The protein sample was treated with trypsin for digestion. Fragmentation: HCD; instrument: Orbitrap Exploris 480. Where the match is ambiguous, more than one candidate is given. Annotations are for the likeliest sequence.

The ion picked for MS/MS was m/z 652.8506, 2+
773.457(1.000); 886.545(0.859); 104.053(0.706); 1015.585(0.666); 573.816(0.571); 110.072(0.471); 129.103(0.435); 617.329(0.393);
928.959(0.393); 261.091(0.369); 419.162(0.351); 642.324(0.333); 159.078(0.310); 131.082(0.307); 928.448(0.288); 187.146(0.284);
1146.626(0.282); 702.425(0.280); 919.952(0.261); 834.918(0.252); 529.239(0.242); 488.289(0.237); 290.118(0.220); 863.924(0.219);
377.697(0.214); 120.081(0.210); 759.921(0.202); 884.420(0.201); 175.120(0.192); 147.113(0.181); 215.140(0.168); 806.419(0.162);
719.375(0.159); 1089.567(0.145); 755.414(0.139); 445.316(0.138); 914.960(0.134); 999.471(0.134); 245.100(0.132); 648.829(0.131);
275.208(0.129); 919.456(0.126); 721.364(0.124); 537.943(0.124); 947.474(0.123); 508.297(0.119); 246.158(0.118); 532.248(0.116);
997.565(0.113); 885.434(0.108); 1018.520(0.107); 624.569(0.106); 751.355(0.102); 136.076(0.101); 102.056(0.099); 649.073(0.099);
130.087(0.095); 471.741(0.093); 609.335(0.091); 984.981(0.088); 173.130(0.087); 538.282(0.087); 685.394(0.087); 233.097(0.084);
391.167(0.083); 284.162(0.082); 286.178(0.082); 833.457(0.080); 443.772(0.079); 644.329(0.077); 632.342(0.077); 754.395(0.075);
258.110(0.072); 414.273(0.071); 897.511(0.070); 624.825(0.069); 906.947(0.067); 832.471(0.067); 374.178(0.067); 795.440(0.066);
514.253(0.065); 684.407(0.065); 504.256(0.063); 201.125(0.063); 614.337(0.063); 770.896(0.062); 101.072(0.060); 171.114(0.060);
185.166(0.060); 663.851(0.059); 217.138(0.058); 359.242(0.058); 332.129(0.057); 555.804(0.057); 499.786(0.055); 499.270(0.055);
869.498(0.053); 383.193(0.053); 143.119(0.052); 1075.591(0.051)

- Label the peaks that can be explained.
  147.113: y1; 275.208: y2; 445.316: y4; 702.425: y6; 773.457: y7; 886.545: y8; 443.772: y8 2+; 1015.585: y9; 508.297: y9 2+; 1146.626: y10; 573.816: y10 2+; 609.335: y11 2+; 159.078: b2; 290.118: b3; 419.162: b4; 532.248: b5; 129.103: y1-H2O; 130.087: y1-NH3; 684.407: y6-H2O; 685.394: y6-NH3; 997.565: y9-H2O; 499.786: y9-NH3 2+; 131.082: a2; 391.167: a4; 143.119: internal GL-CO; 171.114: internal GL; 233.097: internal ME-CO; 258.110: internal QE; 261.091: internal ME; 332.129: internal AME; 374.178: internal MEL; 101.072: imm(Q); 102.056: imm(E); 104.053: imm(M)

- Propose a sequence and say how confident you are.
  SAMELAQEGLKK (99%)

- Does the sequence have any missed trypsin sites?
  No cut occurred after K11, so the count is 1.

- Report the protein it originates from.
  Lipoprotein (C3Y92_10755, A0A4P6HM36, Solidesulfovibrio carbinolicus), residues 208 to 219.

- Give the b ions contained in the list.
  b2, b3, b4 and b5.

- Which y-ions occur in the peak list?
  y1, y2, y4, y6, y7, y8, y9, y10 and y11.